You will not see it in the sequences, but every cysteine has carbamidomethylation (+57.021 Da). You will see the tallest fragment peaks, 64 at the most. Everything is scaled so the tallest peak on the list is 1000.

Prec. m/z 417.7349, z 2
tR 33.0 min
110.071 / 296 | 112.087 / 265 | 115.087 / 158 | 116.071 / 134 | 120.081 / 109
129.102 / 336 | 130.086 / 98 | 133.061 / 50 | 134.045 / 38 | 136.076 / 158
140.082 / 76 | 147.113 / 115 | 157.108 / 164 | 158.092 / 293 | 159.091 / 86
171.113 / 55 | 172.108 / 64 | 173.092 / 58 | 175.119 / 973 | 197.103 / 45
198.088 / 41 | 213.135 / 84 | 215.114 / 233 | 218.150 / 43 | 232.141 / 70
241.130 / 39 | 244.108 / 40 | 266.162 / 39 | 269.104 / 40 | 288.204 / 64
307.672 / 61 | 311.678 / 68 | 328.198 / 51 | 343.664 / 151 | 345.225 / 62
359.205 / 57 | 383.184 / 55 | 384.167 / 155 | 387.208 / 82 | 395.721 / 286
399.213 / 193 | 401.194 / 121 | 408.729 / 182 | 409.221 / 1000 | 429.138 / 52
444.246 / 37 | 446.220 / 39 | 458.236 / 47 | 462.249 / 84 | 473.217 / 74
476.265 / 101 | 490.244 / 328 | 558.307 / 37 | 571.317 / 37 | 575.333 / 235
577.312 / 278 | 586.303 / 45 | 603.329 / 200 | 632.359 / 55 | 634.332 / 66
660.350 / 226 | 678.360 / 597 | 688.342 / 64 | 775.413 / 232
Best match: RTTMIGR
Confidence in the match: high
Next best: none
Modifications: none
Formula: C33H63N13O10S
Intensity explained: 59%
Cleavages seen: 6 of 6
Residues the ladder does not order: none
Matched peaks: 112.087: imm. R-NH3 | 157.108: y1-H2O | 158.092: y1-NH3 | 171.113: internal-IG | 175.119: y1 | 215.114: y2-NH3 | 232.141: y2 | 241.130: b2-NH3 | 328.198: y3-NH3 | 345.225: y3 | 359.205: b3 | 408.729: parent-H2O^2+ | 409.221: parent-NH3^2+ | 462.249: a4 | 473.217: b4-NH3 | 476.265: y4 | 490.244: b4 | 575.333: a5 | 577.312: y5 | 586.303: b5-NH3 | 603.329: b5 | 632.359: a6 | 660.350: b6 | 678.360: y6

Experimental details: Digest: trypsin. Acquisition: HCD on Orbitrap Exploris 480.